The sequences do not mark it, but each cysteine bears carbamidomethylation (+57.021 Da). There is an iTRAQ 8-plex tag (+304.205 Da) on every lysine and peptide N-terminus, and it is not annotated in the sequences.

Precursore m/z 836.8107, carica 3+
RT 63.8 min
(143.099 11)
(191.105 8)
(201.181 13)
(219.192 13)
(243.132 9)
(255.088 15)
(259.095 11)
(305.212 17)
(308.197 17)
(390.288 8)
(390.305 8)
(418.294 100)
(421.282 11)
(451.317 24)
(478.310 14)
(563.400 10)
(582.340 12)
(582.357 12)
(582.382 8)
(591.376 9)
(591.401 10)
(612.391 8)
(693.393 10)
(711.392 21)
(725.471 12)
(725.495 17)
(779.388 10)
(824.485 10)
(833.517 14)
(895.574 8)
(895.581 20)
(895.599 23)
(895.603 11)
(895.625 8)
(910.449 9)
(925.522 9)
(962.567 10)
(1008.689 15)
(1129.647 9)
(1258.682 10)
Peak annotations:
- 243.13: internal LE
- 305.21: tag ion
- 308.20: internal PPI
- 390.31: a1
- 418.29: b1
- 421.28: internal PPII
- 451.32: y1
- 582.36: y2
- 612.39: b3
- 693.39: y3-H2O
- 711.39: y3
- 725.50: b4
- 824.49: y4
- 895.60: b6
- 925.52: y5
- 1008.69: b7
- 1258.68: y8
Sequence: IPPIIGLLEEGFTIEMK (very strong)
Theoretical neutral mass: 2507.4534 Da
Mass error: -17.2 ppm
Matched intensity: 56%
Cleavages seen: 11 of 16
Residues whose order the peaks leave open: I5-G6, L8-E9, E10-F12

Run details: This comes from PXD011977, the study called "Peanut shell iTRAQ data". Species of origin: Arachis hypogaea. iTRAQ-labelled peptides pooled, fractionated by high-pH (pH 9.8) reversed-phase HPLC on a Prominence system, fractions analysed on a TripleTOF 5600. The sample: run type: fraction series; material: shell; extract: high-pH reversed-phase peptide fraction; itraq channels: mixed treatment conditions. The protease used was trypsin. The mass spectrometer was TripleTOF 5600.